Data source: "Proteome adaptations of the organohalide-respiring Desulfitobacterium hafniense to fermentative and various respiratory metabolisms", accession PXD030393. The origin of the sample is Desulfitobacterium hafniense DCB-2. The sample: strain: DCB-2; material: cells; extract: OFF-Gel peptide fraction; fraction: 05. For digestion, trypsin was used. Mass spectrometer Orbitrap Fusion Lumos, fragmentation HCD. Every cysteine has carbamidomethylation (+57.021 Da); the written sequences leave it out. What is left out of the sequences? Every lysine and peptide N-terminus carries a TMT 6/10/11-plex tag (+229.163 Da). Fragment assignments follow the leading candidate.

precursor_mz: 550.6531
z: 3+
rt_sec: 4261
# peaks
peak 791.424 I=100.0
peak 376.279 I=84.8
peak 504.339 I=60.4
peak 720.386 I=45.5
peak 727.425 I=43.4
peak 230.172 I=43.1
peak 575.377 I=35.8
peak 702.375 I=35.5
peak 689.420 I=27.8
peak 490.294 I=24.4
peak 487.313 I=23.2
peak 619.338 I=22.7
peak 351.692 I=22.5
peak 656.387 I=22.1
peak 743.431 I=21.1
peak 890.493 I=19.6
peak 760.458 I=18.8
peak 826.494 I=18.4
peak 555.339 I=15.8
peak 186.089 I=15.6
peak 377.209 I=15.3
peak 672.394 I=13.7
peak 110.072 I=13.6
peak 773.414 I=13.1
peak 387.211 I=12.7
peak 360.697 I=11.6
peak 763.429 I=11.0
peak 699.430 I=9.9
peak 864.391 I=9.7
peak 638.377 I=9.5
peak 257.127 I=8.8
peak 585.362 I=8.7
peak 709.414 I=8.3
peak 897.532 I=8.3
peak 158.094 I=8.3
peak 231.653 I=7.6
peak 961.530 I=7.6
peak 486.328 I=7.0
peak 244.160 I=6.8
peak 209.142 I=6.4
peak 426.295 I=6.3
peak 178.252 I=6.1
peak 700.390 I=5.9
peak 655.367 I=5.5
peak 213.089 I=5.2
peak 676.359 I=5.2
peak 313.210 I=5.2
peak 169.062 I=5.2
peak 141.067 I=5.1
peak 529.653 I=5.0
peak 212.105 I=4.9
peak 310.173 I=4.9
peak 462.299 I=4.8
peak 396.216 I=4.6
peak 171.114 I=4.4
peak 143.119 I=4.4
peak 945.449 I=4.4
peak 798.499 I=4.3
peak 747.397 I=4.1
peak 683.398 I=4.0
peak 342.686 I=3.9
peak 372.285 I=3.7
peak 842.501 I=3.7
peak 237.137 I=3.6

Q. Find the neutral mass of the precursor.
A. The expression (m/z − 1.00728) × 3 evaluates to 1648.937 Da.

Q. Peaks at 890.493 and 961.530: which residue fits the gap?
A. It works out to 71.037, which fits alanine (A) (residue mass 71.037).

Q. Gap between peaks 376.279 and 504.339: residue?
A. Between the peaks lies a gap of 128.060, matching glutamine (Q), for which the residue mass is 128.059.

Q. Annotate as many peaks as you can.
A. 376.279 (y1), 504.339 (y2), 575.377 (y3), 689.420 (y4), 760.458 (y5), 377.209 (b1), 490.294 (b2), 619.338 (b3), 720.386 (b4), 791.424 (b5), 890.493 (b6), 961.530 (b7), 486.328 (y2-H2O), 487.313 (y2-NH3), 244.160 (y2-NH3 2+), 672.394 (y4-NH3), 743.431 (y5-NH3), 842.501 (y6-NH3), 426.295 (b2-CH4SO), 555.339 (b3-CH4SO), 656.387 (b4-CH4SO), 702.375 (b4-H2O), 727.425 (b5-CH4SO), 773.414 (b5-H2O), 826.494 (b6-CH4SO), 897.532 (b7-CH4SO), 462.299 (a2), 763.429 (a5), 143.119 (AV-CO internal), 158.094 (AN-CO internal), 171.114 (AV internal), 186.089 (AN internal), 257.127 (ANA internal), 230.172 (whole tag)

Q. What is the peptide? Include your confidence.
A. {"M[Oxidation]IETAVANAQK": "firm, 99%"}

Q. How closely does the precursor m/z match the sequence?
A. The calculated m/z is 550.6481, so the error is +9.1 ppm.